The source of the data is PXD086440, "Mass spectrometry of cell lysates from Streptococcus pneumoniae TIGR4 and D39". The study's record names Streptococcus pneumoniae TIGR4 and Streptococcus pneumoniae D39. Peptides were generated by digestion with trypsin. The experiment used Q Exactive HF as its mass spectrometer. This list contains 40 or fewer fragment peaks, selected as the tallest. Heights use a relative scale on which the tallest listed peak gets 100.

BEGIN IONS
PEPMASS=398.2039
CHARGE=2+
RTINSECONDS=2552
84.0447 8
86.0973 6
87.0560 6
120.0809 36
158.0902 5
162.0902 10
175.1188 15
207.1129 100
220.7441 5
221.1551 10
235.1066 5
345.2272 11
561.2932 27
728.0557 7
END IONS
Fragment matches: y(1)+ +R = 175.1188 | y(3)+ +GL = 345.2272 | y(5)+ +SE = 561.2932 | b(2)+ +SF = 235.1066 | y(1)-NH3+ = 158.0902 | a(2)+ = 207.1129 | Imm-E-H2O = 84.0447 | Imm-L/I = 86.0973 | Imm-F = 120.0809
Peptide call: SFSEGLR
Probability correct: 80%
Alternatives: none
Precursor neutral mass: 794.393 Da